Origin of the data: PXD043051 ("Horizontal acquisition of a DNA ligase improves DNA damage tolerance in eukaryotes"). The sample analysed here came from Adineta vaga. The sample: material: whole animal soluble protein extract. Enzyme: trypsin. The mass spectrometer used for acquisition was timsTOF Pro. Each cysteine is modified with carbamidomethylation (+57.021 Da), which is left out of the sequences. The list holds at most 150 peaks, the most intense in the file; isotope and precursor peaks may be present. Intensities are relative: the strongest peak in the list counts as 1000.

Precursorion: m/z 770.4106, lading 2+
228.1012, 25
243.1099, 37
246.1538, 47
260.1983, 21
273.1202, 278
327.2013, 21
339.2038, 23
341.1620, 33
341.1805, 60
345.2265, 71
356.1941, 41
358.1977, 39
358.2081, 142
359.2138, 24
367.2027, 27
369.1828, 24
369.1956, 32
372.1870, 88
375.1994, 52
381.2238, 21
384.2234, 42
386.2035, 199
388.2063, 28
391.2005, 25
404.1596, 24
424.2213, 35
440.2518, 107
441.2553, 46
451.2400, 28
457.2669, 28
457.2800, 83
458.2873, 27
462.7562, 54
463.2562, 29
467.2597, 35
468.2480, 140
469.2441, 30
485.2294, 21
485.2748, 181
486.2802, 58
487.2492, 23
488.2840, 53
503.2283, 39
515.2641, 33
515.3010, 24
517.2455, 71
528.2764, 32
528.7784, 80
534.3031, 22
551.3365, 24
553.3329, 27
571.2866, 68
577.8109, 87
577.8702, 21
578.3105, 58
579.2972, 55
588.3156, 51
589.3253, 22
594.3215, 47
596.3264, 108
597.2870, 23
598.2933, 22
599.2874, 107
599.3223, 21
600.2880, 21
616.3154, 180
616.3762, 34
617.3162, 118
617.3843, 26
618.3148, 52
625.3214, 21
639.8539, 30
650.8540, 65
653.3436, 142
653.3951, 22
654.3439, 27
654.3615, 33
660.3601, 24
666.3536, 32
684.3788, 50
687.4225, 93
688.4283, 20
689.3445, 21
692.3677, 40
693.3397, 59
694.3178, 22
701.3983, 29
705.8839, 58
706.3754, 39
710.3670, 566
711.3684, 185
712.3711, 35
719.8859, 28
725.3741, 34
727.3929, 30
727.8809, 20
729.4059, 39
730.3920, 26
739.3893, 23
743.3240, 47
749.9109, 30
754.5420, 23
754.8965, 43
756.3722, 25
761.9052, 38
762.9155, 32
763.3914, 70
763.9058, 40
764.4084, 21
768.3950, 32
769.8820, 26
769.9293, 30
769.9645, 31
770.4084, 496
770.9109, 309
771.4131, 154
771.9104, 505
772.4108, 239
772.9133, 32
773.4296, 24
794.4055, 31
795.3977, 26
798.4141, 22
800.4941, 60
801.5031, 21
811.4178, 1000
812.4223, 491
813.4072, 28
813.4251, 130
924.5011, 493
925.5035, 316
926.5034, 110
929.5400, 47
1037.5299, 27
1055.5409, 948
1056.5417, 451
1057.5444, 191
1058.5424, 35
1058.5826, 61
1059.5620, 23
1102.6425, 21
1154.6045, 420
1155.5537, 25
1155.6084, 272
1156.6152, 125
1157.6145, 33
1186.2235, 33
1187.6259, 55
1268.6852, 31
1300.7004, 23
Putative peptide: TGNIVMITGGHNLGR
Confidence: high, 99%
Modified residues: none | Theoretical neutral mass: 1538.7987 Da | Stretches of unproven order: G2-N3, H11-N12, L13-R15
Ions assigned:
- 811.4178: y8
- 1055.5409: y10
- 710.3670: y7
- 770.4084: p^2
- 924.5011: y9
- 812.4223: y8 isotope
- 1056.5417: y10 isotope
- 1154.6045: y11
- 925.5035: y9 isotope
- 770.9109: p^2 isotope
- 273.1202: b3
- 1155.6084: y11 isotope
- 386.2035: b4
- 1057.5444: y10 2nd isotope
- 711.3684: y7 isotope
- 485.2748: b5
- 616.3154: b6
- 771.4131: p^2 2nd isotope
- 358.2081: a4
- 653.3436: y6
- 468.2480: b5-17
- 813.4251: y8 2nd isotope
- 1156.6152: y11 2nd isotope
- 617.3162: b6 isotope
- 926.5034: y9 2nd isotope
- 596.3264: y5
- 599.2874: b6-17
- 577.8109: y11^2
- 457.2800: a5
- 345.2265: y3
- 693.3397: y7-17
- 486.2802: b5 isotope
- 578.3105: y11^2 isotope
- 579.2972: y5-17
- 462.7562: y9^2
- 618.3148: b6 2nd isotope
- 588.3156: a6
- 441.2553: y4-18
- 384.2234: GNIV internal
- 729.4059: b7
- 761.9052: p-17^2
- 467.2597: b5-18
- 1058.5424: y10 3rd isotope
- 712.3711: y7 2nd isotope
- 1157.6145: y11 3rd isotope
- 528.2764: y10^2
- 794.4055: y8-17
- 463.2562: y9^2 isotope
- 719.8859: y14^2
- 813.4072: b8-17
- 458.2873: a5 isotope
- 654.3439: y6 isotope
- 1037.5299: y10-18
- 369.1828: b4-17
- 359.2138: a4 isotope
- 327.2013: NIV internal
- 600.2880: b6-17 isotope